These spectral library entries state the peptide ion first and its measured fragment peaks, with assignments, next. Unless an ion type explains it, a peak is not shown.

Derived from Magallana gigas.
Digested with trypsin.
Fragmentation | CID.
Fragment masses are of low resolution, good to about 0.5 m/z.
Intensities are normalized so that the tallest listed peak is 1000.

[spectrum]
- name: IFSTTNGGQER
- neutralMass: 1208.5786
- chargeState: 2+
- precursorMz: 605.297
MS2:
233.18: 143 = a2
261.21: 93 = b2
431.37: 34 = b4-H2O
432.29: 56 = y3
475.35: 94 = y9²⁺
489.28: 74 = y4
532.27: 56 = b5-H2O
546.27: 128 = y5
596.47: 1000 = precursor-H2O²⁺
660.35: 218 = y6
661.38: 97 = y6 iso1
664.33: 42 = b6
761.37: 91 = y7
762.46: 42 = y7 iso1
862.40: 109 = y8
949.41: 421 = y9
950.42: 153 = y9 iso1
Est. probability: 99%

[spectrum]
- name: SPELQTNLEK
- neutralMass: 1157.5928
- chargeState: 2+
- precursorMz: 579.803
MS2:
314.19: 97 = b3
389.23: 57 = y3
427.24: 110 = b4
503.24: 113 = y4
536.34: 326 = y9²⁺
555.33: 135 = b5
570.95: 1000 = precursor-H2O²⁺
604.29: 197 = y5
605.26: 65 = y5 iso1
656.32: 63 = b6
732.41: 271 = y6
733.40: 94 = y6 iso1
845.47: 229 = y7
846.43: 97 = y7 iso1
974.45: 118 = y8
Est. probability: 99%

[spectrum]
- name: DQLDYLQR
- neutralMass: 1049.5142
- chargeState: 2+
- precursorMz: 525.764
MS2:
175.12: 67 = y1
226.10: 97 = b2-H2O
244.10: 594 = b2
303.25: 157 = y2
357.27: 216 = b3
416.36: 195 = y3
454.21: 53 = b4-H2O
472.29: 170 = b4
473.44: 40 = b4 iso1
516.51: 403 = precursor-H2O²⁺
579.36: 312 = y4
580.35: 60 = y4 iso1
635.33: 115 = b5
636.44: 39 = b5 iso1
694.43: 907 = y5
695.39: 381 = y5 iso1
748.37: 119 = b6
749.44: 43 = b6 iso1
807.43: 1000 = y6
808.44: 417 = y6 iso1
876.42: 99 = b7
Est. probability: 99%